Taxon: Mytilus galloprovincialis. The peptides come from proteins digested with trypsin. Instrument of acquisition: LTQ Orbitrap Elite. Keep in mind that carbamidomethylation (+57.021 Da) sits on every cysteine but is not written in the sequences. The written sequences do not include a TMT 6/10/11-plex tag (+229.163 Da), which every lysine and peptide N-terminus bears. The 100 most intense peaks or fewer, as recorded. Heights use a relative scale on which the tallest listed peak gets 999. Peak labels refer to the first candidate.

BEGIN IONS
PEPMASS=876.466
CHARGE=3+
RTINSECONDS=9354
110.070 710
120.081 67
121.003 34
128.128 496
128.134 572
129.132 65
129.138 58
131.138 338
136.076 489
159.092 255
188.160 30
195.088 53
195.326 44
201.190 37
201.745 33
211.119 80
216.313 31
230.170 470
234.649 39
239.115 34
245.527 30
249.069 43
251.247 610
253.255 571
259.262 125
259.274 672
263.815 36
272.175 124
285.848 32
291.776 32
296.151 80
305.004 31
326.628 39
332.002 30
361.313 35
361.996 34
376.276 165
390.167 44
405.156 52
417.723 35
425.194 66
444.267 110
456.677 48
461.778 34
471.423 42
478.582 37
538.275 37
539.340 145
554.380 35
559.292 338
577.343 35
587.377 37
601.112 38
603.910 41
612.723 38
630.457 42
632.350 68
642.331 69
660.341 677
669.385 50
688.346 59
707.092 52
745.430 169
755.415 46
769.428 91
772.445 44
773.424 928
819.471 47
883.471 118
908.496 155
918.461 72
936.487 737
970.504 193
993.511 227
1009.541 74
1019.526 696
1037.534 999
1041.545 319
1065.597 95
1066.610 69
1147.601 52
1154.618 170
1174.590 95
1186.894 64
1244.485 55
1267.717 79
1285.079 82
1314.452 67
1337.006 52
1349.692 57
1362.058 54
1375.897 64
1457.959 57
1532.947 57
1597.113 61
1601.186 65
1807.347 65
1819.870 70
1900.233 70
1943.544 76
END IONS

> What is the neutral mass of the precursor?
That works out to 2626.376 Da: (m/z − 1.00728) × 3.

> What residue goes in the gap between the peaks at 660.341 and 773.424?
The spacing of 113.083 matches leucine or isoleucine (L/I), whose residue mass is 113.084.

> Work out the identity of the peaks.
y1 at 376.276; y2 at 539.340; y4 at 769.428; y5 at 883.471; y6 at 970.504; y7 at 1041.545; y8 at 1154.618; y9 at 1267.717; b2 at 444.267; b3 at 559.292; b4 at 660.341; b5 at 773.424; b6 at 936.487; b7 at 1037.534; b8 at 1174.590; b4-H2O at 642.331; b5-H2O at 755.415; b7-H2O at 1019.526; a5 at 745.430; a6 at 908.496; a7 at 1009.541; internal-TH-CO at 211.119; internal-TH at 239.115; internal-THW at 425.194; internal-THWI at 538.275; immonium H at 110.070; immonium Y at 136.076; immonium W at 159.092; cleaved tag at 230.170; reporter at 128.128; reporter at 128.134; reporter at 129.132; reporter at 129.138; reporter at 131.138

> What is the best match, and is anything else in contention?
VDDTIYTHWILASNTEYK - 99%

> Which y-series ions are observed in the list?
y1, y2, y4, y5, y6, y7, y8 and y9.

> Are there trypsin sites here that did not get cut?
No missed sites.

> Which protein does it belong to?
Uncharacterized protein (MGAL_10B048265, A0A8B6FMY9), residues 127 to 144.

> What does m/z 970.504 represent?
The peak at m/z 970.504 belongs to y6, i.e. the last 6 residues (SNTEYK), charge 1+.